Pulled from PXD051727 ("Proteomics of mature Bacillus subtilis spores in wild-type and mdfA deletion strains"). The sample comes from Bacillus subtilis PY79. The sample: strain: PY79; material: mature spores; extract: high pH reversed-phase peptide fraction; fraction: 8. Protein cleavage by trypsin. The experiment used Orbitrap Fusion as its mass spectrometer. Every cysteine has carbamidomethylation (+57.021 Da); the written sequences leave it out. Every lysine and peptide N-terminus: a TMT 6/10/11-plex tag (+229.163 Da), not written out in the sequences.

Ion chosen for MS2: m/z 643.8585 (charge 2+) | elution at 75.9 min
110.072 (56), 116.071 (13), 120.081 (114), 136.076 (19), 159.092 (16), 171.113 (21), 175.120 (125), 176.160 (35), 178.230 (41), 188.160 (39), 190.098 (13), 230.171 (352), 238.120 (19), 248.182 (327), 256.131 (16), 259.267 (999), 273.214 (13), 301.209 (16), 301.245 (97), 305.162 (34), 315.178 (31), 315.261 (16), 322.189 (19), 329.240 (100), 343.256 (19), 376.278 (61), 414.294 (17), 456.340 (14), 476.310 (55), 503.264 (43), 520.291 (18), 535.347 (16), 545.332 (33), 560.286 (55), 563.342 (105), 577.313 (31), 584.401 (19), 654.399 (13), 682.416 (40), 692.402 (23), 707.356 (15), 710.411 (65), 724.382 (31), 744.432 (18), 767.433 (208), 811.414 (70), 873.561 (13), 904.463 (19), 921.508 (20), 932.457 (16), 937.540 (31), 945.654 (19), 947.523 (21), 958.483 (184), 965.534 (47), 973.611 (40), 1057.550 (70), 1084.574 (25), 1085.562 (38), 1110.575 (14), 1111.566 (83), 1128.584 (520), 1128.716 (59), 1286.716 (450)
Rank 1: VFSFGPTFR (confidence 99%)
Modified residues: only the fixed ones
Error: +0.2 ppm
Intensity explained: 47%
Bond coverage: 7 of 8
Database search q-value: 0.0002
Precursor neutral mass: 1285.702 Da
Residues whose order the peaks leave open: P6-T7
Peak labels: y1+ (175.120), y2+ (322.189), y4+ (520.291), y5+ (577.313), y6+ (724.382), y7+ (811.414), y8+ (958.483), b1+ (329.240), b2+ (476.310), b3+ (563.342), b4+ (710.411), b5+ (767.433), b7+ (965.534), y2-NH3+ (305.162), y4-NH3+ (503.264), y5-NH3+ (560.286), y6-NH3+ (707.356), b3-H2O+ (545.332), b4-H2O+ (692.402), b7-H2O+ (947.523), a1+ (301.245), a3+ (535.347), a4+ (682.416), a7+ (937.540), p+ (1286.716), internal GPT-H2O (238.120), internal GPT (256.131), imm. F (120.081), intact tag (230.171)